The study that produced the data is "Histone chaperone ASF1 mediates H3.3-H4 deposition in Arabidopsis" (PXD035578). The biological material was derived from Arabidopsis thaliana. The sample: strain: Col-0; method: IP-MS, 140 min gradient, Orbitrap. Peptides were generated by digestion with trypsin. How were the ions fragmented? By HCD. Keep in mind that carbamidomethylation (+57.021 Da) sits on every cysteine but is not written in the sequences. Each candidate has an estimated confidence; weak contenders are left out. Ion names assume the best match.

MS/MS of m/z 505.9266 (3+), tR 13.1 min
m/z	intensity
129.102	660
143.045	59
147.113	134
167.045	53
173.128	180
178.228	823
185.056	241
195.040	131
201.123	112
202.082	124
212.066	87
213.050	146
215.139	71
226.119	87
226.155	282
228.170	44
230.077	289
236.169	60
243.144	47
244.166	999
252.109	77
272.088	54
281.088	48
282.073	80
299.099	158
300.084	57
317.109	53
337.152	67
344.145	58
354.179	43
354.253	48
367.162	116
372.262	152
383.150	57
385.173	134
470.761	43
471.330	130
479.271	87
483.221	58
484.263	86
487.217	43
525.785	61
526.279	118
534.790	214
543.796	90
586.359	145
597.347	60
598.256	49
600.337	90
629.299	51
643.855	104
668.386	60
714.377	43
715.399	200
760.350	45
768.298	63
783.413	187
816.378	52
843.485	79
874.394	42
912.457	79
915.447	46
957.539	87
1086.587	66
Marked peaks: 129.10 is y1-18, 147.11 is y1, 173.13 is internal-SL-28, 201.12 is internal-SL, 202.08 is a2, 212.07 is b2-18, 213.05 is b2-17, 226.16 is y2-18, 228.17 is internal-VK, 230.08 is b2, 236.17 is y4^2+, 243.14 is internal-NK, 244.17 is y2, 299.10 is b3-18, 300.08 is b3-17, 317.11 is b3, 344.15 is internal-EDV, 354.25 is y3-18, 372.26 is y3, 470.76 is y8-17^2+, 471.33 is y4, 479.27 is y8^2+, 487.22 is internal-NKED, 534.79 is y9-18^2+, 543.80 is y9^2+, 586.36 is y5, 600.34 is y10^2+, 643.86 is y11^2+, 715.40 is y6, 843.49 is y7, 957.54 is y8, 1086.59 is y9
Call: DNSLENKEDVKPK 99%
Calculated mass: 1514.7577 Da | Mass error: +0.2 ppm | Matched intensity: 61% | Bonds covered: 11 of 12 | Observed mass: 1514.758 Da | Order taken from the database: D1-N2